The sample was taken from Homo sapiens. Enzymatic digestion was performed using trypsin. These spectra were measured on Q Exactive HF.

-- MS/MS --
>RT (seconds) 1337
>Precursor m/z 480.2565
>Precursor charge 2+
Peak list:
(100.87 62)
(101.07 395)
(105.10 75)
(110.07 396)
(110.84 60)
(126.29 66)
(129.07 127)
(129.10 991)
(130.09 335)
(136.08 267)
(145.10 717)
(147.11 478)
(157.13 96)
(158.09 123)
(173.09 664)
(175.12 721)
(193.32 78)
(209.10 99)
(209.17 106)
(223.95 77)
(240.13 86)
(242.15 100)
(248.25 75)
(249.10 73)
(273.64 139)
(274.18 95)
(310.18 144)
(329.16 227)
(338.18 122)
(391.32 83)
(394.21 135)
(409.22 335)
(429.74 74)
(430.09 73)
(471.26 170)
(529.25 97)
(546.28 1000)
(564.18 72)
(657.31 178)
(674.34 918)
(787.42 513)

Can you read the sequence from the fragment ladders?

Precursor m/z = 480.2565, charge = 2+, neutral mass = 958.498 Da.

y series, C-terminal residue first, counted from water plus a proton (19.018):
y1 175.12: +156.10 = R
y2 338.18: +163.06 = Y
y3 409.22: +71.04 = A
y4 546.28: +137.06 = H
y5 674.34: +128.06 = Q
y6 787.42: +113.08 = L/I
Gap from the last y ion to MH+: 172.09 = perhaps A + T (order unknown)

Sequence with mass gaps: [172.09 Da]LQHAYR. Read L as L or I.

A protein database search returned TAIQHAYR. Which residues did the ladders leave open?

Gap 172.09 -> TA (172.085)
Peptide mass: 958.498 Da (calculated).

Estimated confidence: 99%
Peak annotations: imm Q (101.07) | imm H (110.07) | imm Y (136.08) | a2 (145.10) | y1-NH3 (158.09) | b2 (173.09) | y1 (175.12) | internal HA (209.10) | internal IQ (242.15) | y4 2+ (273.64) | y5-NH3 2+ (329.16) | y2 (338.18) | y6 2+ (394.21) | y3 (409.22) | y7 2+ (429.74) | y4-NH3 (529.25) | y4 (546.28) | y5-NH3 (657.31) | y5 (674.34) | y6 (787.42)